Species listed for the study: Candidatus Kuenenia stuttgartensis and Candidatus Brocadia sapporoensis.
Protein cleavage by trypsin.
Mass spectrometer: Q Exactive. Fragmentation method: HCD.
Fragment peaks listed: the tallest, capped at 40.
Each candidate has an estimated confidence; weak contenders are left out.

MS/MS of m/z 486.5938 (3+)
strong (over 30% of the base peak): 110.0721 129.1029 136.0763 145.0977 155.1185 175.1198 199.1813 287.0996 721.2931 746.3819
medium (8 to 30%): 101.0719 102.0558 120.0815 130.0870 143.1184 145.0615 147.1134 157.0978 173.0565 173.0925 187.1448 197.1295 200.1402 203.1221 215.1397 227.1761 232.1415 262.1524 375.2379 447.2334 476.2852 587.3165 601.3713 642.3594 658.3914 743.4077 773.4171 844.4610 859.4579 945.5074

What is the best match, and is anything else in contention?
DGNIITADGPASAKK
Match confidence: near certain, 99%

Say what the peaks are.
129.1029 -> y1-H2O; 130.0870 -> y1-NH3; 145.0615 -> a2; 147.1134 -> y1; 173.0565 -> b2; 287.0996 -> b3; 601.3713 -> y6; 658.3914 -> y7; 773.4171 -> y8; 844.4610 -> y9; 945.5074 -> y10

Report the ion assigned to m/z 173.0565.
The signal at m/z 173.0565 is annotated b2: the first 2 residues (DG), charge 1+.